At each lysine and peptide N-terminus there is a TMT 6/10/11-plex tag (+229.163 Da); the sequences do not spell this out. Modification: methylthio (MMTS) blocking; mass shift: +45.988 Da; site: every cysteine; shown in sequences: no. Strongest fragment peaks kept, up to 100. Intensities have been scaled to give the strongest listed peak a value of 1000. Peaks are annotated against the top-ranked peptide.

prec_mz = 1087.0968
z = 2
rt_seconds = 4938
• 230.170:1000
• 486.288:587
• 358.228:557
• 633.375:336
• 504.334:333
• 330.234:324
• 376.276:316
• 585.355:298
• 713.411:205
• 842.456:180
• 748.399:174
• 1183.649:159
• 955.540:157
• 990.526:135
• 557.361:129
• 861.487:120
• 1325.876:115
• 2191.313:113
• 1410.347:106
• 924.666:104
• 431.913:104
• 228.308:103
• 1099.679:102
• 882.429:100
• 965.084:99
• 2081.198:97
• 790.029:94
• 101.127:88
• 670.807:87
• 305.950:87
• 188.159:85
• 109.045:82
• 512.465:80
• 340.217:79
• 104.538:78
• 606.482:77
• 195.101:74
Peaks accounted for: 376.28 y1, 504.33 y2, 633.38 y3, 748.40 y4, 861.49 y5, 990.53 y6, 358.23 b1, 486.29 b2, 585.36 b3, 713.41 b4, 842.46 b5, 955.54 b6, 1183.65 b8, 330.23 a1, 557.36 a3, 230.17 whole tag
Top candidate: QQVQELLDELDEQK
Certainty: firm
Calculated mass: 2172.1680 Da
Error: +5.1 ppm
Matched intensity: 72%
Bonds covered: 12 of 13
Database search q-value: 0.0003
From protein: Epidermal growth factor receptor substrate 15 (EPS15, G1SLH7)
Species: Oryctolagus cuniculus
Neutral mass: 2172.179 Da

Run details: The sample was taken from Oryctolagus cuniculus. LV myocardium lysed in SDC/urea, TCEP/MMTS, acetone precipitation, Lys-C/trypsin digestion, TMT 10-plex labelling and pooling, high-pH reversed-phase fractionation, microflow (HALO C18, 1 mm) or nanoflow LC on Q Exactive Plus, positive mode MS2. Sample conditions: strain: New Zealand White; material: left ventricular myocardium; tmt channels: daunorubicin-treated and saline control, 3 animals each. Digestion: trypsin. The data were collected using HCD fragmentation.